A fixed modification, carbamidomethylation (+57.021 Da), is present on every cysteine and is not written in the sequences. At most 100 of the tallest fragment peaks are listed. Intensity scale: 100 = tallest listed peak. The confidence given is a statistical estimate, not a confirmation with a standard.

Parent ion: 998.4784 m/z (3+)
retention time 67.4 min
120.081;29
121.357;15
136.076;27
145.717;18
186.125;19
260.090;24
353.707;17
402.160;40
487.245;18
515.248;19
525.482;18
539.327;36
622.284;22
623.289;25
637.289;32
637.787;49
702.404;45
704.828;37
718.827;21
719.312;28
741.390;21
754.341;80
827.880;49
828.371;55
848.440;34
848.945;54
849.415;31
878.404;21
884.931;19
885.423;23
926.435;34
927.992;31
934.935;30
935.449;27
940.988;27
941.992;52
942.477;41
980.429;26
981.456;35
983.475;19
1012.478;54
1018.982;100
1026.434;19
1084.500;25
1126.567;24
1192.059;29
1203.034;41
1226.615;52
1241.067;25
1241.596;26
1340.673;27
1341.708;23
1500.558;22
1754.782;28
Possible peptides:
* KGYGLCHGSAGNAYAFLTLYNLTQDMK (prob. 90%)
Modifications: only the fixed ones | Calculated monoisotopic mass: 2992.4211 Da | Bonds covered: 10 of 26 | Taxon: Homo sapiens | Measured neutral mass: 2992.413 Da | Residues whose order the peaks leave open: K1-G2, Y3-A13, N21-L22, T23-K27
Explained peaks: 622.284 y5 | 849.415 y7 | 1012.478 y8 | 1226.615 y10 | 186.125 b2 | 637.289 b13^2+ | 718.827 b14^2+ | 754.341 b15^2+ | 827.880 b16^2+ | 934.935 b18^2+ | 926.435 b18-NH3^2+ | 120.081 imm(F) | 136.076 imm(Y) | 637.787 b13^2+ 13C

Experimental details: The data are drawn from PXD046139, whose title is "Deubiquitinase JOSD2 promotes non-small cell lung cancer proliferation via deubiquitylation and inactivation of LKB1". Taxonomy: Homo sapiens. The sample: material: cell lysate affinity pull-down. The digestion used trypsin. Recorded with HCD fragmentation (instrument: Q Exactive Plus).